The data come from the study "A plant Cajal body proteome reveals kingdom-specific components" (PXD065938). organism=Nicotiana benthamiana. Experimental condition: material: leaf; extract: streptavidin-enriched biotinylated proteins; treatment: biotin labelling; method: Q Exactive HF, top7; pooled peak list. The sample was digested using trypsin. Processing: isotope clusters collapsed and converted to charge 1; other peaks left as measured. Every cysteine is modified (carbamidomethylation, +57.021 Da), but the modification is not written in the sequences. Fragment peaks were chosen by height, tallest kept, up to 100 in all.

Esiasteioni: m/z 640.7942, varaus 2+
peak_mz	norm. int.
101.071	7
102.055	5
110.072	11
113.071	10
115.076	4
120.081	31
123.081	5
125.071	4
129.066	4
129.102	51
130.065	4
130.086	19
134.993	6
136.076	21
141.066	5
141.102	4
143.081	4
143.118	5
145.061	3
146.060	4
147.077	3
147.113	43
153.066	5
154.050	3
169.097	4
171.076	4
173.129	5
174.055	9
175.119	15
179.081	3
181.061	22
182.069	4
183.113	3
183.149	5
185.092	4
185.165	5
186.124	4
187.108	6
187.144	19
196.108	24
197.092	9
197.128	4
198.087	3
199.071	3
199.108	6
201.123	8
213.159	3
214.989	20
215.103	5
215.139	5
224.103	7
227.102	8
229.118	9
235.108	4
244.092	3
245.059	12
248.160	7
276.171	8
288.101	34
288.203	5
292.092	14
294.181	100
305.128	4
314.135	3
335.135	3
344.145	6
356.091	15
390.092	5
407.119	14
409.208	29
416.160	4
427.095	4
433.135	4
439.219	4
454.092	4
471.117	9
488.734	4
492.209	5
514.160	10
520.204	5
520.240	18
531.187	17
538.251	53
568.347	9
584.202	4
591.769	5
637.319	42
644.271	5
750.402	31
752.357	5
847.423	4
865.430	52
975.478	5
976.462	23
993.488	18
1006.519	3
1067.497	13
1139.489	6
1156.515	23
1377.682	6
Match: [Acetyl]-NMQDLVEDFK 0.90
Chemical formula: C55H85N13O20S
Precursor error: -1.3 ppm
Share of listed intensity explained: 57%
Bonds covered: 8 of 9
Precursor neutral mass: 1279.574 Da
Fragment matches:
* 147.113 = y1
* 294.181 = y2
* 409.208 = y3
* 538.251 = y4
* 637.319 = y5
* 750.402 = y6
* 865.430 = y7
* 993.488 = y8
* 288.101 = b2
* 416.160 = b3
* 531.187 = b4
* 644.271 = b5
* 129.102 = y1-H2O
* 130.086 = y1-NH3
* 276.171 = y2-H2O
* 520.240 = y4-H2O
* 847.423 = y7-H2O
* 975.478 = y8-H2O
* 976.462 = y8-NH3
* 488.734 = y8-NH3^2
* 514.160 = b4-NH3
* 129.066 = a1
* 185.165 = int LV-CO
* 201.123 = int DL-CO
* 213.159 = int LV
* 229.118 = int DL
* 244.092 = int QD
* 344.145 = int VED
* 101.071 = immonium Q
* 102.055 = immonium E
* 120.081 = immonium F